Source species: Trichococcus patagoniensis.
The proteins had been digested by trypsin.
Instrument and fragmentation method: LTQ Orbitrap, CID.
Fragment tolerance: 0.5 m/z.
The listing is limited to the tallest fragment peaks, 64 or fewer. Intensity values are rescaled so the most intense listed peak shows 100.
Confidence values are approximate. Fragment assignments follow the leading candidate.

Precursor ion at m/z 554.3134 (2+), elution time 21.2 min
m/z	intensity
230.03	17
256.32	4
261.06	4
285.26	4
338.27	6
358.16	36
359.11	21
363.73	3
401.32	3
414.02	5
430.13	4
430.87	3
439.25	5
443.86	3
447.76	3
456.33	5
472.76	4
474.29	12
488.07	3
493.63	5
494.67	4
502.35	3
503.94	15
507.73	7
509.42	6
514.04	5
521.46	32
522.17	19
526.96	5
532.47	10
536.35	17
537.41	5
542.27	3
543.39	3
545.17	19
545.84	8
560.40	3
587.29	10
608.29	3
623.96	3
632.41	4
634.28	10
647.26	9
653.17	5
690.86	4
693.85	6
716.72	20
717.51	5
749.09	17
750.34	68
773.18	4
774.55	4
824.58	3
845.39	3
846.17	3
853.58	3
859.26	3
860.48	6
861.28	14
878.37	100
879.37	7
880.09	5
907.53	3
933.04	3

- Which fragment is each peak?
  230.03 [b2] | 358.16 [b3] | 474.29 [y4] | 503.94 [y8²⁺] | 545.17 [parent-H2O²⁺] | 587.29 [y5] | 634.28 [b5] | 750.34 [y6] | 845.39 [b7-NH3] | 860.48 [y7-H2O] | 861.28 [y7-NH3] | 878.37 [y7] | 879.37 [y7 iso1]

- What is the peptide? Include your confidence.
  TKQYLDLAR
Assignment confidence: 99%

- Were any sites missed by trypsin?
  1 (after K2).

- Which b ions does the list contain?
  b2, b3 and b5.

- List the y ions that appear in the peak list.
  y4, y5, y6, y7 and y8.

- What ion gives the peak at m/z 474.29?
  m/z 474.29 is assigned as y4, that is, the last 4 residues (DLAR), charge 1+.